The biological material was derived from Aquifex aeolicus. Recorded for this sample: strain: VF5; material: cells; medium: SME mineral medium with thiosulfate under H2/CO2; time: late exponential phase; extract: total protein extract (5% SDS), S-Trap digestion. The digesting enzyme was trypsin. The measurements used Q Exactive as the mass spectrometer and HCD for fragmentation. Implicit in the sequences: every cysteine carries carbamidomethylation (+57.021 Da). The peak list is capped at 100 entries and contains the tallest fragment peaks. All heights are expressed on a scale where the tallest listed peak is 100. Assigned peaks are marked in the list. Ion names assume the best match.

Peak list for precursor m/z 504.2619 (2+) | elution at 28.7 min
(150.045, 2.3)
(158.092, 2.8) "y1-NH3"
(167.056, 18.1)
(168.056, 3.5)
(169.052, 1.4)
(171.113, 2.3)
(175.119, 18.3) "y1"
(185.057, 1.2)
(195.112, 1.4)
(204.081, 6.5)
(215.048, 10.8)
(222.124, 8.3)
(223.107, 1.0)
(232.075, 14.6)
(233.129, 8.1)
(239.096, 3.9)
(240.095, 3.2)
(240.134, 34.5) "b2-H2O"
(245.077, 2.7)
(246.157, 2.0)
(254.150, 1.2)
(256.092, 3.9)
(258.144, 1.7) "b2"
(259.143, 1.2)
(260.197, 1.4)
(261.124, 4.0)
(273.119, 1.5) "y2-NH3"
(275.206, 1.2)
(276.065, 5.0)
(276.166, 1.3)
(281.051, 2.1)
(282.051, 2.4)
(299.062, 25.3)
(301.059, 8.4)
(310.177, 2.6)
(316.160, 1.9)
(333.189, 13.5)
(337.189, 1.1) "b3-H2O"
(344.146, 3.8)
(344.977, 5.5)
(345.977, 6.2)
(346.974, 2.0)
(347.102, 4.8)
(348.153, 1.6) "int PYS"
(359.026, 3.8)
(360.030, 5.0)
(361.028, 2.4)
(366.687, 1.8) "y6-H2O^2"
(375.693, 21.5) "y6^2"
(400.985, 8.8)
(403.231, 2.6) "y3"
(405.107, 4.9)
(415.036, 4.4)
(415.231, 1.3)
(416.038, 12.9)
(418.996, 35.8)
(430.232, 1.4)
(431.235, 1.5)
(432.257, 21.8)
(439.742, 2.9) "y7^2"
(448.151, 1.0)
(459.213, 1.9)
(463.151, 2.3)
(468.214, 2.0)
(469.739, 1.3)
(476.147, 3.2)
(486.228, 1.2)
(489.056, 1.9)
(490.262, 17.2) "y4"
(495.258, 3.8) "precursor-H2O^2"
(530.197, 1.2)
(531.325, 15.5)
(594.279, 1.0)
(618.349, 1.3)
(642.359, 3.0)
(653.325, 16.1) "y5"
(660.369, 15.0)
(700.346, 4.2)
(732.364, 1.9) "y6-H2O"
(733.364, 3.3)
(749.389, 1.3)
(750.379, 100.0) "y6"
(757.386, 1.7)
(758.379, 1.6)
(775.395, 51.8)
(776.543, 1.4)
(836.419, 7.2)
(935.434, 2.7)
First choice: EKPYSIDR
Confidence: 99%
Modified residues: none; Chemical formula: C44H70N12O15; Theoretical neutral mass: 1006.5084 Da; Precursor mass error: +0.9 ppm; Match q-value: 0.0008; Organism: Aquifex aeolicus; Measured neutral mass: 1006.509 Da; Order taken from the database: I6-D7
Apparently also in the isolation window: ACDEVVGTR, 2+, precursor 503.73. Ions: b2 232.075, y2 276.166, y3 333.189, b3 347.102, y4 432.257, b4 476.147, y5 531.325, y6 660.369, y7 775.395